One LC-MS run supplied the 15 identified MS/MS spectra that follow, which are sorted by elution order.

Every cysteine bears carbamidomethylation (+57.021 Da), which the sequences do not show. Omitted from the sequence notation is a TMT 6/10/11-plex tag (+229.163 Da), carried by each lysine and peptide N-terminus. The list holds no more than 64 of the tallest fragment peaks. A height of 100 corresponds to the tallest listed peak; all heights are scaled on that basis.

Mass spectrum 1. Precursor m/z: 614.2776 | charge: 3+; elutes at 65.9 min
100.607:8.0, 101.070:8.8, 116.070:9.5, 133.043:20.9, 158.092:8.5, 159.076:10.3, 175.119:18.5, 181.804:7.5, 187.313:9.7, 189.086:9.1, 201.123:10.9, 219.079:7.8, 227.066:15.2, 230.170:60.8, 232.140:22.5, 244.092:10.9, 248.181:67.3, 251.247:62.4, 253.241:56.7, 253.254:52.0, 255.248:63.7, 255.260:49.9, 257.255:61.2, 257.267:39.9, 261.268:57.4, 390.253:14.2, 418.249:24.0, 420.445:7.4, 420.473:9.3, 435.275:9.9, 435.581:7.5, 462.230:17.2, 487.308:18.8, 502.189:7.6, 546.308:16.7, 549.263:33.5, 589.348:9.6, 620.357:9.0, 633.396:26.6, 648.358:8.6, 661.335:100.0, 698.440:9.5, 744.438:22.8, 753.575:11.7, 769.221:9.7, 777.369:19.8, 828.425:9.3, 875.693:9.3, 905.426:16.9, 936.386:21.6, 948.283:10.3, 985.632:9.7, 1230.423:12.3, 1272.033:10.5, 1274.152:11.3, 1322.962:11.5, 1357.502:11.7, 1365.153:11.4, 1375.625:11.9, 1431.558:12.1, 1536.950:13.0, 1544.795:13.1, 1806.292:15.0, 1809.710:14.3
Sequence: STQDCDQDISTEGR, 90%
Theoretical neutral mass: 1839.8108 Da; Bond coverage: 9 of 13; Protein match: Vitellogenin domain-containing protein (MGAL_10B068583, A0A8B6DJL7)
Explained peaks:
mz,ion
175.119,y1
232.140,y2
462.230,y4
549.263,y5
777.369,y7
905.426,y8
418.249,b2
546.308,b3
661.335,b4
936.386,b6
158.092,y1-17
390.253,a2
101.070,immonium Q
133.043,immonium C(cam)
230.170,tag ion

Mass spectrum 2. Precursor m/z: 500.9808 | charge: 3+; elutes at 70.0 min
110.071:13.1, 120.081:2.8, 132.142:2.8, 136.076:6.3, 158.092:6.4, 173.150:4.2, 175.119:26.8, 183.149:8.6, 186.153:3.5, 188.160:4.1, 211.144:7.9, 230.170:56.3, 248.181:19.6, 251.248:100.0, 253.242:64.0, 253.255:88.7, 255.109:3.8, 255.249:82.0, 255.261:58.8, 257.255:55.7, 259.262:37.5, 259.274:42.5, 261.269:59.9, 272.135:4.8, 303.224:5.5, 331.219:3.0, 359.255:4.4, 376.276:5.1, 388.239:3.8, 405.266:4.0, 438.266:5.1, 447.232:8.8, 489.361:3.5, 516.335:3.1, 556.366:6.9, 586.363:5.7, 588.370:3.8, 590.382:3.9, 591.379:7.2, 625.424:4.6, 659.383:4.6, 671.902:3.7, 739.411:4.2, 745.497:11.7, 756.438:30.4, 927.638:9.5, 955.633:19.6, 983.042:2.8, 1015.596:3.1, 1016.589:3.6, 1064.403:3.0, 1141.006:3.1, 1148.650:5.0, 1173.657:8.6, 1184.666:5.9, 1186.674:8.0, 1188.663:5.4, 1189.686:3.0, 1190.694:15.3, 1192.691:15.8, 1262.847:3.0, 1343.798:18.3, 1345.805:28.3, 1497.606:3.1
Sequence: TGKPLVGTNR, 90%
Theoretical neutral mass: 1499.9190 Da; Bond coverage: 8 of 9; Protein match: mitogen-activated protein kinase kinase (MGAL_10B007939, A0A8B6CWY2)
Explained peaks:
mz,ion
175.119,y1
447.232,y4
659.383,y6
756.438,y7
331.219,b1
388.239,b2
745.497,b3
955.633,b5
556.366,b7(2+)
158.092,y1-17
272.135,y2-17
739.411,y7-17
303.224,a1
927.638,a5
230.170,tag ion

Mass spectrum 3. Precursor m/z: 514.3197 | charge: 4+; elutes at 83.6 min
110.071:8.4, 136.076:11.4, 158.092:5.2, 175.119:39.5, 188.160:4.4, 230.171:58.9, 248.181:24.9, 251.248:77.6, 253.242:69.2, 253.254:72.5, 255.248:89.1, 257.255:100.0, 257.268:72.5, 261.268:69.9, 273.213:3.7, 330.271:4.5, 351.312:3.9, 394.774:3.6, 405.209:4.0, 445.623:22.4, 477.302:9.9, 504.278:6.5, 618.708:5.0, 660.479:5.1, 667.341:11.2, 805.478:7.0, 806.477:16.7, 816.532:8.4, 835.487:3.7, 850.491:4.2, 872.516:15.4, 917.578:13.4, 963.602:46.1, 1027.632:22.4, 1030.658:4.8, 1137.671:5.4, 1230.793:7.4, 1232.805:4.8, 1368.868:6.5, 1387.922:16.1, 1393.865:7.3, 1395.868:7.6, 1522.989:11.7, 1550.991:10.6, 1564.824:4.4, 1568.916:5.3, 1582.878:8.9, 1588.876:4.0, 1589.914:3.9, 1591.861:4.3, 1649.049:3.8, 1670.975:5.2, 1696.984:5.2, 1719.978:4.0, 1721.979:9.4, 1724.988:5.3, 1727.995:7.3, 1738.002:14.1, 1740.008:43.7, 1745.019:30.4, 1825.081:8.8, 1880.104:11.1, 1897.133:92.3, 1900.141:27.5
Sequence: TKQTLKYVTER, 90%
Theoretical neutral mass: 2053.2504 Da; Bond coverage: 7 of 10
Explained peaks:
mz,ion
175.119,y1
405.209,y3
504.278,y4
667.341,y5
1137.671,y7
816.532,b3
917.578,b4
1030.658,b5
1387.922,b6
1550.991,b7
158.092,y1-17
660.479,a2
1522.989,a7
1027.632,precursor(2+)
136.076,immonium Y
230.171,tag ion

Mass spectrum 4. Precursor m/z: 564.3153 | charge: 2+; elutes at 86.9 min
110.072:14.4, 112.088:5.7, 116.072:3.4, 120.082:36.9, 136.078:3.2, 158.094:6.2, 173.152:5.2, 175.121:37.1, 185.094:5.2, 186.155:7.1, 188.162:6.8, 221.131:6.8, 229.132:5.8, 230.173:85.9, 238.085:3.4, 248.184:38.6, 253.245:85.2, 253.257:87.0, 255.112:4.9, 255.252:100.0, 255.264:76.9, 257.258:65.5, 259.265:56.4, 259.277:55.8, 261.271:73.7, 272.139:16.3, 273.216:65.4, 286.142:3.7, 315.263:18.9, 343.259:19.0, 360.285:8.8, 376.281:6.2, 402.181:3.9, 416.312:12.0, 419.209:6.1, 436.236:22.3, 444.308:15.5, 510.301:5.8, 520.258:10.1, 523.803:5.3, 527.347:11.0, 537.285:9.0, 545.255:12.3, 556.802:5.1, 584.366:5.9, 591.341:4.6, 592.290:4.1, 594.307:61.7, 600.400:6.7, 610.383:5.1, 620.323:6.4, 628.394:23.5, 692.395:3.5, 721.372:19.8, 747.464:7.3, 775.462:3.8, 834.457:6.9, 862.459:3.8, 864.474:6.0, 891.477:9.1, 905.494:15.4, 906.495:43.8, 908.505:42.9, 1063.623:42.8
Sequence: LTM[Oxidation]TFNR, 90%
Theoretical neutral mass: 1126.6008 Da; Bond coverage: 5 of 6; Protein match: ATP synthase subunit gamma (MGAL_10B036546, A0A8B6GU32)
Explained peaks:
mz,ion
175.121,y1
436.236,y3
537.285,y4
343.259,b1
444.308,b2
591.341,b3
692.395,b4
158.094,y1-17
272.139,y2-17
419.209,y3-17
520.258,y4-17
620.323,y5-64
721.372,y6-64
527.347,b3-64
628.394,b4-64
775.462,b5-64
315.263,a1
416.312,a2
112.088,immonium R-17
120.082,immonium F
230.173,tag ion

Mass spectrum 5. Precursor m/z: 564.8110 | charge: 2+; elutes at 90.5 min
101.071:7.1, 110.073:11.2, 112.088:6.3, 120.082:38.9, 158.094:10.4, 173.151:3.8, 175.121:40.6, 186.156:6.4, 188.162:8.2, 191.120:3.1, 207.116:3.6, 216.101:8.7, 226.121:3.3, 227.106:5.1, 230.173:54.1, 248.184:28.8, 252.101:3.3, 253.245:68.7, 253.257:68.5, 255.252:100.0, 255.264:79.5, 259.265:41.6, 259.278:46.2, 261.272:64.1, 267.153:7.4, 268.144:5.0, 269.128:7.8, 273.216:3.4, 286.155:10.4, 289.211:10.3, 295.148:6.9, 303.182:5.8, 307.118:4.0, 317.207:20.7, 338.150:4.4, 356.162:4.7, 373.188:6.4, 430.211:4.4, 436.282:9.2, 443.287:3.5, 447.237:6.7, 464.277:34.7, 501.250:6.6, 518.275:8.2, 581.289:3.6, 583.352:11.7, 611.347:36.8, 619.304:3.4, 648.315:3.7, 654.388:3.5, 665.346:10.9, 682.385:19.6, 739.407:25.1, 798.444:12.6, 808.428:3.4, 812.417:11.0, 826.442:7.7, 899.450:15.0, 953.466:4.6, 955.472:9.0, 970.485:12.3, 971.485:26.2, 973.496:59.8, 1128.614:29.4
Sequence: SFFAGSQR, 90%
Theoretical neutral mass: 1127.5926 Da; Bond coverage: 7 of 7; Protein match: Neutral alpha-glucosidase AB (MGAL_10B088361, A0A8B6E2Z9)
Explained peaks:
mz,ion
175.121,y1
303.182,y2
447.237,y4
518.275,y5
665.346,y6
812.417,y7
317.207,b1
464.277,b2
611.347,b3
682.385,b4
739.407,b5
826.442,b6
158.094,y1-17
286.155,y2-17
373.188,y3-17
430.211,y4-17
501.250,y5-17
648.315,y6-17
808.428,b6-18
289.211,a1
436.282,a2
583.352,a3
654.388,a4
798.444,a6
1128.614,precursor
216.101,internal AGS
101.071,immonium Q
112.088,immonium R-17
120.082,immonium F
230.173,tag ion

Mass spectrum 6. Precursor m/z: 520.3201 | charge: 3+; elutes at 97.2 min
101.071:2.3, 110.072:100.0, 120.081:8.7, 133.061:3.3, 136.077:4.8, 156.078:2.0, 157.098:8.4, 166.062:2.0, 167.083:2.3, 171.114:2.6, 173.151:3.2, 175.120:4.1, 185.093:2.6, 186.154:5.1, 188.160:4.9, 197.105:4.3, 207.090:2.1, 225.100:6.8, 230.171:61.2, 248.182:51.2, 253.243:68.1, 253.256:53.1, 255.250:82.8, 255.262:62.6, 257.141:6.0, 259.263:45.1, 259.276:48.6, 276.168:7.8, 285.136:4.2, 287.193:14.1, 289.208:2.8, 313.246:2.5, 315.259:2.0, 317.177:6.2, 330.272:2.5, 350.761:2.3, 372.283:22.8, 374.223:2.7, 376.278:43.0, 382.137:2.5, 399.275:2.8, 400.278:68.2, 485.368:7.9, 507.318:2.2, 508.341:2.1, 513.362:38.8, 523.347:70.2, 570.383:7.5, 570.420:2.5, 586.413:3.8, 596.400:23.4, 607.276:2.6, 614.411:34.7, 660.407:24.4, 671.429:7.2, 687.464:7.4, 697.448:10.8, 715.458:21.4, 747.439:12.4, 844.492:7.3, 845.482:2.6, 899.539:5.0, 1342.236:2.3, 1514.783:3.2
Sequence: GIITTPSHFK, 99%
Theoretical neutral mass: 1557.9285 Da; Bond coverage: 9 of 9; Protein match: Isocitrate dehydrogenase [NAD] subunit, mitochondrial (MGAL_10B030335, A0A8B6BIP2)
Explained peaks:
mz,ion
376.278,y1
523.347,y2
660.407,y3
747.439,y4
374.223,y4(2+)
844.492,y5
287.193,b1
400.278,b2
513.362,b3
614.411,b4
715.458,b5
899.539,b7
596.400,b4-18
697.448,b5-18
372.283,a2
485.368,a3
586.413,a4
687.464,a5
157.098,internal PS-28
167.083,internal PS-18
185.093,internal PS
197.105,internal SH-28
207.090,internal SH-18
225.100,internal SH
257.141,internal HF-28
285.136,internal HF
110.072,immonium H
120.081,immonium F
230.171,tag ion

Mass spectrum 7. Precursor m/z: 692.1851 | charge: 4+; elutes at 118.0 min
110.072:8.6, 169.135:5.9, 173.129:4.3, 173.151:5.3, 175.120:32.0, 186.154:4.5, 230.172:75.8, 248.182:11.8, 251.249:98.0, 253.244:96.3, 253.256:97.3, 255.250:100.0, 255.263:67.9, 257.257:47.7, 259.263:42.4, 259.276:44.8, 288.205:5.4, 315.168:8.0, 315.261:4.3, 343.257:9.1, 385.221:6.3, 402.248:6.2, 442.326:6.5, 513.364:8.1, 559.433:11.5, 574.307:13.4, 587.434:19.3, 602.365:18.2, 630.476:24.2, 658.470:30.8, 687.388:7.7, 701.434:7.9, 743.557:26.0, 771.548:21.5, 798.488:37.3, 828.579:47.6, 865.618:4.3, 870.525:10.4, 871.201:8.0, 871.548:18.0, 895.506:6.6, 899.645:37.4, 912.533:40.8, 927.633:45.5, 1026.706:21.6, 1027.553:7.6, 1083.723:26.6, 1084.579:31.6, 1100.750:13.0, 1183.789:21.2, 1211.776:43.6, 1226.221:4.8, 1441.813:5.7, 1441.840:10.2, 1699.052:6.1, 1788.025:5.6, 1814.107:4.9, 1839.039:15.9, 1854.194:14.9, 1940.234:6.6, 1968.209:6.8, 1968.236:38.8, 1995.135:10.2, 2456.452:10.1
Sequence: KAIGVVGQIKGDNPVTVNIR, 99%
Theoretical neutral mass: 2764.6896 Da; Bond coverage: 18 of 19; Protein match: VWFD domain-containing protein (MGAL_10B075027, A0A8B6DL53)
Explained peaks:
mz,ion
175.120,y1
288.205,y2
402.248,y3
602.365,y5
701.434,y6
798.488,y7
912.533,y8
1027.553,y9
1084.579,y10
1441.840,y11
1839.039,y15
1995.135,y17
587.434,b1
658.470,b2
771.548,b3
828.579,b4
927.633,b5
1026.706,b6
1083.723,b7
1211.776,b8
1854.194,b12
1968.209,b13
385.221,y3-17
895.506,y8-17
559.433,a1
630.476,a2
743.557,a3
899.645,a5
1940.234,a13
315.168,internal TVN
230.172,tag ion

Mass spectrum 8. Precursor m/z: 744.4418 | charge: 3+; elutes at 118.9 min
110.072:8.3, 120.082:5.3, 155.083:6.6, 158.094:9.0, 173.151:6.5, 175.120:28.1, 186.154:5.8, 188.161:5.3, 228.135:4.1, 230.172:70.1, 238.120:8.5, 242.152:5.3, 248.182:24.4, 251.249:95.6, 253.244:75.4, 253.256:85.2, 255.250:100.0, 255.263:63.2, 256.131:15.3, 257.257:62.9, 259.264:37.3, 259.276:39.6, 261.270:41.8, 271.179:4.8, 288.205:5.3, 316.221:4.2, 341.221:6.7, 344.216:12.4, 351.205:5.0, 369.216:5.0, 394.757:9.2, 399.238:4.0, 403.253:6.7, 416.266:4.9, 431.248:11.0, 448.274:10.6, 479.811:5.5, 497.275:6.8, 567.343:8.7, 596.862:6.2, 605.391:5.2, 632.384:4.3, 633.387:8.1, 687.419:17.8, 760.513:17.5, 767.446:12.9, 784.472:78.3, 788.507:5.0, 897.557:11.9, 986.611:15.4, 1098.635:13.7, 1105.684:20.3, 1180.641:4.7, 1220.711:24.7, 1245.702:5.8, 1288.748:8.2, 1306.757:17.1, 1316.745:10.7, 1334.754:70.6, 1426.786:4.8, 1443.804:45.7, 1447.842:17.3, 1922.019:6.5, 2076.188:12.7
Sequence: NSKPTFSNLPGTIQLR, 99%
Theoretical neutral mass: 2230.2839 Da; Bond coverage: 12 of 15
Explained peaks:
mz,ion
175.120,y1
288.205,y2
416.266,y3
687.419,y6
784.472,y7
897.557,y8
1098.635,y10
1245.702,y11
1443.804,y13
344.216,b1
431.248,b2
788.507,b3
394.757,b3(2+)
986.611,b5
567.343,b6(2+)
1220.711,b7
1334.754,b8
1447.842,b9
158.094,y1-17
271.179,y2-17
399.238,y3-17
767.446,y7-17
1426.786,y13-17
1316.745,b8-18
316.221,a1
403.253,a2
760.513,a3
1306.757,a8
238.120,internal PGT-18
256.131,internal PGT
369.216,internal LPGT
497.275,internal PGTIQ
120.082,immonium F
230.172,tag ion

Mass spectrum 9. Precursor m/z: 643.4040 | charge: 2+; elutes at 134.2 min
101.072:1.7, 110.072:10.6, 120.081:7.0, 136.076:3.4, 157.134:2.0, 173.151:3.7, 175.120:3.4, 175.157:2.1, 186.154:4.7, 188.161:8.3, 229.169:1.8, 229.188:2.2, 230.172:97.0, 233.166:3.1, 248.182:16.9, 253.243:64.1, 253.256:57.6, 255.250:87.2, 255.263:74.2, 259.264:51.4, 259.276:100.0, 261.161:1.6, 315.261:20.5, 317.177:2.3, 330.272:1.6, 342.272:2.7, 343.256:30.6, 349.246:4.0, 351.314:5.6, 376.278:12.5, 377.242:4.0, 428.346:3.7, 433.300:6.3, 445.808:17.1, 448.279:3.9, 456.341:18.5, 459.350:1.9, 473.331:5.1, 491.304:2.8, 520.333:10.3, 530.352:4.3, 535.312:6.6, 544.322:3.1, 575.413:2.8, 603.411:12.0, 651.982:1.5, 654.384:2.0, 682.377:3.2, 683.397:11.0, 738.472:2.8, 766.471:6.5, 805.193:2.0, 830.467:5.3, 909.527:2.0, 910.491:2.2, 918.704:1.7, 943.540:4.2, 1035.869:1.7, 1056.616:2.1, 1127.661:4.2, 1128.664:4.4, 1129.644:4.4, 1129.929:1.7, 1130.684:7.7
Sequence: LLFYSGK, 98%
Theoretical neutral mass: 1284.7848 Da; Bond coverage: 6 of 6
Explained peaks:
mz,ion
376.278,y1
433.300,y2
520.333,y3
683.397,y4
830.467,y5
343.256,b1
456.341,b2
603.411,b3
766.471,b4
315.261,a1
428.346,a2
575.413,a3
120.081,immonium F
136.076,immonium Y
230.172,tag ion

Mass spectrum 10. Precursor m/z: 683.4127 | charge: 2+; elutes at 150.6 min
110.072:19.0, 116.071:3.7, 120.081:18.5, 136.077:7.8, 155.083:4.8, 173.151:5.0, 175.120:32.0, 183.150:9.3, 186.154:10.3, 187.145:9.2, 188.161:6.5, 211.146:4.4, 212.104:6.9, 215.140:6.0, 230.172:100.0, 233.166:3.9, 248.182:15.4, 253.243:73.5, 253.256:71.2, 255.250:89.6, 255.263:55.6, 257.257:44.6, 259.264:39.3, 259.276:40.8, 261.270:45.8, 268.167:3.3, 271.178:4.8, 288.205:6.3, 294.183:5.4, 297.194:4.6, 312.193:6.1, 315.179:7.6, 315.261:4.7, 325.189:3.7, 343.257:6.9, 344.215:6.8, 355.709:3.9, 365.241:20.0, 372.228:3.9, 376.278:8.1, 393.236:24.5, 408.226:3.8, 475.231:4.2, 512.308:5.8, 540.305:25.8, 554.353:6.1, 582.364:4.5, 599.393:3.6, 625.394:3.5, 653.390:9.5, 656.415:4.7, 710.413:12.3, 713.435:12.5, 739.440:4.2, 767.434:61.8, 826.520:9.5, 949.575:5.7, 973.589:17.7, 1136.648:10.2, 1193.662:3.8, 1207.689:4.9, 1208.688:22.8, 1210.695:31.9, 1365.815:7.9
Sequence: YFLGGPLTLR, 99%
Theoretical neutral mass: 1364.8019 Da; Bond coverage: 7 of 9; Protein match: Outer membrane protein insertion porin family (MGAL_10B019487, A0A8B6BL78)
Explained peaks:
mz,ion
175.120,y1
288.205,y2
599.393,y5
656.415,y6
713.435,y7
826.520,y8
973.589,y9
393.236,b1
540.305,b2
653.390,b3
710.413,b4
767.434,b5
271.178,y2-17
372.228,y3-17
582.364,y5-17
365.241,a1
512.308,a2
625.394,a3
739.440,a5
1365.815,precursor
212.104,internal GGP
268.167,internal GPL
294.183,internal PLT-18
312.193,internal PLT
325.189,internal LGGP
120.081,immonium F
136.077,immonium Y
230.172,tag ion

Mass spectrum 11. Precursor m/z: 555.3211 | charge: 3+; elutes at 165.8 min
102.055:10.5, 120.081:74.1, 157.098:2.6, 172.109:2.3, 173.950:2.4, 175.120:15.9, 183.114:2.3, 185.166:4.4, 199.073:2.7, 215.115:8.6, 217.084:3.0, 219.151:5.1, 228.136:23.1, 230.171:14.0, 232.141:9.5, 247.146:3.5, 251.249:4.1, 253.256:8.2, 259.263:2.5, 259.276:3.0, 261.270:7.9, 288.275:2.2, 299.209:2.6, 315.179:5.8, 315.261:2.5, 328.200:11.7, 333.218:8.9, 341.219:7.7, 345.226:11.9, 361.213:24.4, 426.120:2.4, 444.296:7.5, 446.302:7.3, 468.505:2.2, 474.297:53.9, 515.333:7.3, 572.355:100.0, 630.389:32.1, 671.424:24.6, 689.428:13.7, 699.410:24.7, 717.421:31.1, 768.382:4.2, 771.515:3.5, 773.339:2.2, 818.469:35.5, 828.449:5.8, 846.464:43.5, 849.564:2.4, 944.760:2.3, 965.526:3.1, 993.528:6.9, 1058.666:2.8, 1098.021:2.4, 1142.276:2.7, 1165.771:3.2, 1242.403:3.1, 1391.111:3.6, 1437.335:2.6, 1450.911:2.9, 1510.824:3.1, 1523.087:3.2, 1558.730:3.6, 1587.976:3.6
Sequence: MLVGSEFVGAVIGR, 99%
Theoretical neutral mass: 1662.9330 Da; Bond coverage: 12 of 13; Protein match: Insulin-like growth factor 2 mRNA-binding protein 1 (MGAL_10B074132, A0A8B6DGX5)
Explained peaks:
mz,ion
175.120,y1
232.141,y2
345.226,y3
444.296,y4
515.333,y5
572.355,y6
671.424,y7
361.213,b1
474.297,b2
630.389,b4
717.421,b5
846.464,b6
993.528,b7
215.115,y2-17
328.200,y3-17
699.410,b5-18
828.449,b6-18
333.218,a1
446.302,a2
689.428,a5
818.469,a6
157.098,internal VG
199.073,internal SE-18
217.084,internal SE
219.151,internal FV-28
228.136,internal VGA
247.146,internal FV
341.219,internal GAVI
102.055,immonium E
120.081,immonium F
230.171,tag ion

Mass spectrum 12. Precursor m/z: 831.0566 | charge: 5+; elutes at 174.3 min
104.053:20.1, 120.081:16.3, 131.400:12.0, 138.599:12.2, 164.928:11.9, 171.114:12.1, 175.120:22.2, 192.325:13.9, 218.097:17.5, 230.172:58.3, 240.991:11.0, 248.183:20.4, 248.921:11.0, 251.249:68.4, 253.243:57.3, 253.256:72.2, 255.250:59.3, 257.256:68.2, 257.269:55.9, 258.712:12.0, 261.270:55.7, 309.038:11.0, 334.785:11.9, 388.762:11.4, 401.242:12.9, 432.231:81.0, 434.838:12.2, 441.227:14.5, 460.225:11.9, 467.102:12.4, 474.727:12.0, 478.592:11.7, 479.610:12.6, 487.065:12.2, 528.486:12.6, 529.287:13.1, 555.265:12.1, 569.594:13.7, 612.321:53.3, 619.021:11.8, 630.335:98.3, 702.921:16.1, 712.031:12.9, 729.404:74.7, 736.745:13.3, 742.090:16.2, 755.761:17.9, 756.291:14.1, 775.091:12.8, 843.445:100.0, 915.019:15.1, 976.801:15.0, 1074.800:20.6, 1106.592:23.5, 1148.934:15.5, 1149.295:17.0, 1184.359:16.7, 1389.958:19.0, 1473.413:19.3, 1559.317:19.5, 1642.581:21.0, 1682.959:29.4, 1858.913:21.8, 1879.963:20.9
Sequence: SDPTVNMVDIDLSKWYFGKTGGLLGTLNHER, 90%
Theoretical neutral mass: 4150.2130 Da; Bond coverage: 9 of 30
Explained peaks:
mz,ion
175.120,y1
441.227,y3
555.265,y4
915.019,y15(2+)
432.231,b2
529.287,b3
630.335,b4
729.404,b5
843.445,b6
612.321,b4-18
104.053,immonium M
120.081,immonium F
230.172,tag ion

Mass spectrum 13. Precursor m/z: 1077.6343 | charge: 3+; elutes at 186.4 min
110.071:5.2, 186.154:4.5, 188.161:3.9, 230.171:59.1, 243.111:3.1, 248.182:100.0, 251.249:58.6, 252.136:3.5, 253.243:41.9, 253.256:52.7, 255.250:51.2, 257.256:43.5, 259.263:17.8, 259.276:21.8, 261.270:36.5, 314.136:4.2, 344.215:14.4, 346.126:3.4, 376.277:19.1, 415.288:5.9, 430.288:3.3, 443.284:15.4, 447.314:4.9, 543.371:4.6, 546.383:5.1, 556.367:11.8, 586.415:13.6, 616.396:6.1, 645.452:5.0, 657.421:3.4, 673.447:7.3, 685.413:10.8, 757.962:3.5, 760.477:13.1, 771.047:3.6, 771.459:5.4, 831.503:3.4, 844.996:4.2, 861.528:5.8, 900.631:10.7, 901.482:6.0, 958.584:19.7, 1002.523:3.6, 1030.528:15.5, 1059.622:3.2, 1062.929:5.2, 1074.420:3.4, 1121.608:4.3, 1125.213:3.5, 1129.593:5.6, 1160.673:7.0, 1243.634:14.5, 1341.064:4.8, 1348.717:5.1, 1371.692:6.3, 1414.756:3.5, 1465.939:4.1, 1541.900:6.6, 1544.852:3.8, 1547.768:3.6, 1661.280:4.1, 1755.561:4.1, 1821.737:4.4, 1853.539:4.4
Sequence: TVLKPFSYFFPTAITTPTDVVAK, 90%
Theoretical neutral mass: 3229.8611 Da; Bond coverage: 15 of 22; Protein match: Protein HTATIP2 (MGAL_10B054759, A0A8B6GB52)
Explained peaks:
mz,ion
376.277,y1
447.314,y2
546.383,y3
645.452,y4
760.477,y5
861.528,y6
958.584,y7
1059.622,y8
1160.673,y9
430.288,b2
543.371,b3
900.631,b4
616.396,b7(2+)
771.459,b9(2+)
844.996,b10(2+)
230.171,tag ion

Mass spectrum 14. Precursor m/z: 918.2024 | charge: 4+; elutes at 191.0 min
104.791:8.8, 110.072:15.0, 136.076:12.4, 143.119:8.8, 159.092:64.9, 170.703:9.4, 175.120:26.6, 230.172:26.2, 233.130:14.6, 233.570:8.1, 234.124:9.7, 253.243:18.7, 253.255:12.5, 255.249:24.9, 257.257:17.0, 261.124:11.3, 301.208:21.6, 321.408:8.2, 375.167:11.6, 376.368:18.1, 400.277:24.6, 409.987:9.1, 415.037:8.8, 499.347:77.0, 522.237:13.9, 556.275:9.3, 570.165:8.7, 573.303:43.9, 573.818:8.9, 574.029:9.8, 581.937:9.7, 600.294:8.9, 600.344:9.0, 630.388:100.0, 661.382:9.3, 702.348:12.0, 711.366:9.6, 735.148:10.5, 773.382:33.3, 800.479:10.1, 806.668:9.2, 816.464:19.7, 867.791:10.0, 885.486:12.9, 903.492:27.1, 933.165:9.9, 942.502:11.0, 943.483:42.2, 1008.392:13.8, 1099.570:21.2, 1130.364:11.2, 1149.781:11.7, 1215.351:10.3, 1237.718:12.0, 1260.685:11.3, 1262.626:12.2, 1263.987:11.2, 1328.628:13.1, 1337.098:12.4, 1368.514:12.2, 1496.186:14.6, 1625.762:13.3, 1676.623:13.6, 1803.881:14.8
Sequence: AVVMWSCPYNFWWHSNYLGVGLAEPATER, 90%
Theoretical neutral mass: 3668.7536 Da; Bond coverage: 12 of 28
Explained peaks:
mz,ion
175.120,y1
573.303,y5
702.348,y6
773.382,y7
943.483,y9
1099.570,y11
301.208,b1
400.277,b2
499.347,b3
630.388,b4
816.464,b5
903.492,b6
556.275,y5-17
885.486,b6-18
233.130,internal PY-28
261.124,internal PY
375.167,internal PYN
522.237,internal PYNF
110.072,immonium H
136.076,immonium Y
159.092,immonium W
230.172,tag ion

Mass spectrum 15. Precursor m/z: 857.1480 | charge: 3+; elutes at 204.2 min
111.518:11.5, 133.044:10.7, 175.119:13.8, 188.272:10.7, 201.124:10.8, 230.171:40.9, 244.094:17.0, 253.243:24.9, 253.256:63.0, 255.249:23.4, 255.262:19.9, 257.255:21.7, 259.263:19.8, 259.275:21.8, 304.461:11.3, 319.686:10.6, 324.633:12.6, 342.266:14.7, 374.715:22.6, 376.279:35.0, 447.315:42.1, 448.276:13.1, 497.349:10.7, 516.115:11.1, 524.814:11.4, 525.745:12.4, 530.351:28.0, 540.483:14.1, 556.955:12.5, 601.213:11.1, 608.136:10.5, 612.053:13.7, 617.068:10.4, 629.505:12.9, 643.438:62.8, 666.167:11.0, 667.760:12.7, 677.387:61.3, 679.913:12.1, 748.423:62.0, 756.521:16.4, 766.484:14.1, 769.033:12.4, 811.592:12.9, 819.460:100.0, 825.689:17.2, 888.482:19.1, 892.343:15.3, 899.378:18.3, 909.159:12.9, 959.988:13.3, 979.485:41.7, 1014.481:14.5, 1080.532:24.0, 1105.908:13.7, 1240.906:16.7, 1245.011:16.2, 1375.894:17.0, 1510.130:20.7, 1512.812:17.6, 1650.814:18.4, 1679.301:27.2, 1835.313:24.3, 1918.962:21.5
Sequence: FATQAACTILTVDQIIM[Oxidation]AK, 90%
Theoretical neutral mass: 2568.4061 Da; Bond coverage: 8 of 18; Protein match: T-complex protein 1 subunit theta (MGAL_10B079740, A0A8B6CDY5)
Explained peaks:
mz,ion
376.279,y1
447.315,y2
448.276,b2
677.387,b4
748.423,b5
819.460,b6
979.485,b7
1080.532,b8
530.351,y3-64
643.438,y4-64
756.521,y5-64
679.913,y10-18(2+)
133.044,immonium C(cam)
230.171,tag ion

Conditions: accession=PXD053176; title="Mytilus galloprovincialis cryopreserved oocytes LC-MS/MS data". Sample organism: Mytilus galloprovincialis. Recorded for this sample: material: oocytes; multiplexed conditions: seawater control, DMSO 1.5 M, ethylene glycol 1.5 M, each cryoprotectant with flash freezing or monitored slow freezing; fraction: 8. The digesting enzyme was trypsin. Mass spectrometer used: LTQ Orbitrap Elite.